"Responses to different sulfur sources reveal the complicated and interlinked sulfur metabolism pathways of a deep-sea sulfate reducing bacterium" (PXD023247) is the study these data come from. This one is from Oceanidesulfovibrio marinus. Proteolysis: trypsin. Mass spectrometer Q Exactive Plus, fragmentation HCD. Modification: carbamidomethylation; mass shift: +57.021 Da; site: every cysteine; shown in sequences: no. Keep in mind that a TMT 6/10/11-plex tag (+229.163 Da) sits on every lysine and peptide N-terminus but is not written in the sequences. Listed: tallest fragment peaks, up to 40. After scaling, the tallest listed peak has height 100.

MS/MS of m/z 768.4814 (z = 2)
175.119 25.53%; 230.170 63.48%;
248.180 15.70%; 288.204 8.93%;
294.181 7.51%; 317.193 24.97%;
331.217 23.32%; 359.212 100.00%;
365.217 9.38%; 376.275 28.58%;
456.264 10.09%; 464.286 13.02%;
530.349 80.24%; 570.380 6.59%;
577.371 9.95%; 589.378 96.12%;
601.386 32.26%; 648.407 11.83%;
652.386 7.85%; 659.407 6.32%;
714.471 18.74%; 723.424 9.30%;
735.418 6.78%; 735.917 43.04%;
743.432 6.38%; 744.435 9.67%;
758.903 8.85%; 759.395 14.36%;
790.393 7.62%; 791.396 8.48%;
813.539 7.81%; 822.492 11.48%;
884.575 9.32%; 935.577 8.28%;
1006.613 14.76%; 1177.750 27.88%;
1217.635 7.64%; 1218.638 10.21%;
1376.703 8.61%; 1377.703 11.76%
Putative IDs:
1. EPPVAVIAPGK (confident)
Mods: only the fixed ones | Matched intensity: 71% | Cleavages seen: 8 of 10 | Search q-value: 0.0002 | Protein: Phenylalanine--tRNA ligase alpha subunit (pheS, A0ABX6NIE3) | Taxon: Oceanidesulfovibrio marinus
Annotation: 230.170 [cleaved tag], 294.181 [int(PPV)], 331.217 [a(1)], 359.212 [b(1)], 365.217 [int(PPVA)], 376.275 [y(1)], 456.264 [b(2)], 464.286 [int(PPVAV)], 530.349 [y(3)], 577.371 [int(PPVAVI)], 589.378 [y(10) 2+], 601.386 [y(4)], 652.386 [b(4)], 714.471 [y(5)], 723.424 [b(5)], 813.539 [y(6)], 822.492 [b(6)], 884.575 [y(7)], 935.577 [b(7)], 1006.613 [b(8)], 1177.750 [y(10)]